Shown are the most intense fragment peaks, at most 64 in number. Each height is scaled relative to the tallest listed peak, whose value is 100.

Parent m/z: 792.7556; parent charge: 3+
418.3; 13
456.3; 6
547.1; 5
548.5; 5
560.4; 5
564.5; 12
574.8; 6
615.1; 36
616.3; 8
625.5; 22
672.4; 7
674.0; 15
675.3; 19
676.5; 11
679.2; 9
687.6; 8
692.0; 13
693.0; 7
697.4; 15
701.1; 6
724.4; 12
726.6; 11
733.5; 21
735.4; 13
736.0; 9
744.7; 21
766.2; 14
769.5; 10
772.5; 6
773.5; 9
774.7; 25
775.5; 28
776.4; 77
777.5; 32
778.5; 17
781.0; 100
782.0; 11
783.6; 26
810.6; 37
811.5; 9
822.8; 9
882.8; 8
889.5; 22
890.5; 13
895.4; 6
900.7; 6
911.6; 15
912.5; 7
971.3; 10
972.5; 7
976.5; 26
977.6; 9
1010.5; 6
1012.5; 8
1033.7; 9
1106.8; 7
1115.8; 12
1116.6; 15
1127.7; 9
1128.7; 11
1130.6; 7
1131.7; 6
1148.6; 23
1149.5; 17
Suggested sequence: LNLKDIITTDTN[Deamidated]GSITDAASLAK, probability 0.98
PTMs: deamidation on N12 | Calculated monoisotopic mass: 2375.2432 Da | Bond coverage: 14 of 22 | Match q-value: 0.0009 | Residues whose order the peaks leave open: L1-I6, S20-A22
Peak identities:
418.3; 13 "y4"
456.3; 6 "b8^2"
547.1; 5 "n/a"
548.5; 5 "n/a"
560.4; 5 "y6"
564.5; 12 "b10^2"
574.8; 6 "y12^2"
615.1; 36 "b11^2"
616.3; 8 "n/a"
625.5; 22 "y13^2"
672.4; 7 "b12^2"
674.0; 15 "n/a"
675.3; 19 "y7"
676.5; 11 "y7 M+1"
679.2; 9 "n/a"
687.6; 8 "n/a"
692.0; 13 "b13-H2O^2"
693.0; 7 "n/a"
697.4; 15 "b6"
701.1; 6 "b13^2"
724.4; 12 "n/a"
726.6; 11 "n/a"
733.5; 21 "y15^2"
735.4; 13 "b14-H2O^2"
736.0; 9 "n/a"
744.7; 21 "b14^2"
766.2; 14 "n/a"
769.5; 10 "n/a"
772.5; 6 "n/a"
773.5; 9 "n/a"
774.7; 25 "n/a"
775.5; 28 "n/a"
776.4; 77 "y8"
777.5; 32 "y8 M+1"
778.5; 17 "n/a"
781.0; 100 "n/a"
782.0; 11 "n/a"
783.6; 26 "n/a"
810.6; 37 "b7"
811.5; 9 "b7 M+1"
822.8; 9 "n/a"
882.8; 8 "n/a"
889.5; 22 "y9"
890.5; 13 "y9 M+1"
895.4; 6 "n/a"
900.7; 6 "n/a"
911.6; 15 "b8"
912.5; 7 "b8 M+1"
971.3; 10 "n/a"
972.5; 7 "n/a"
976.5; 26 "y10"
977.6; 9 "y10 M+1"
1010.5; 6 "n/a"
1012.5; 8 "b9"
1033.7; 9 "y11"
1106.8; 7 "n/a"
1115.8; 12 "b22^2"
1116.6; 15 "n/a"
1127.7; 9 "b10"
1128.7; 11 "n/a"
1130.6; 7 "y12-H2O"
1131.7; 6 "y12-H2O M+1"
1148.6; 23 "y12"
1149.5; 17 "y12 M+1"

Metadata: Organisms in this study: Bathymodiolus thermophilus and Bathymodiolus azoricus. Sample details: material: gill tissue. Digestion protease: trypsin. Fragment masses are of low resolution, good to about 0.5 m/z.